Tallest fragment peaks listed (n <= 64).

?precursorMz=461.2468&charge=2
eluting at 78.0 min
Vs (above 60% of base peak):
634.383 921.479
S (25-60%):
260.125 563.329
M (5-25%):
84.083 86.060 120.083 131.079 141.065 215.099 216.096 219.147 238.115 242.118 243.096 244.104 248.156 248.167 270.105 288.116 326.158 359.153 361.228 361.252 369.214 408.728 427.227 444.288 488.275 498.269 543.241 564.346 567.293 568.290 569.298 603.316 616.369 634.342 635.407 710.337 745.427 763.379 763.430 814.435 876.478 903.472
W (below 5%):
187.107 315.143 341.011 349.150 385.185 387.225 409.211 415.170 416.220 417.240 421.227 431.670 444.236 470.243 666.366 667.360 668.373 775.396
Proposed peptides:
- (cam)-TEATTLTK, low, 45%
- (cam)-TEATTITK, low, 45%
Mass alone cannot separate the I and L versions.
Peak labels for the leading candidate: 131.079 = a1, 248.156 = y2, 260.125 = a2, 270.105 = b2-H2O, 288.116 = b2, 359.153 = b3, 361.252 = y3, 387.225 = internal-ATTL, 444.288 = y4-H2O, 543.241 = b5-H2O, 563.329 = y5, 616.369 = y6-H2O, 634.383 = y6, 763.430 = y7, 775.396 = b7

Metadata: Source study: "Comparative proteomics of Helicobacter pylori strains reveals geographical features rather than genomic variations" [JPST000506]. Conditions of this sample: organism: Helicobacter pylori. Digestion enzyme: trypsin.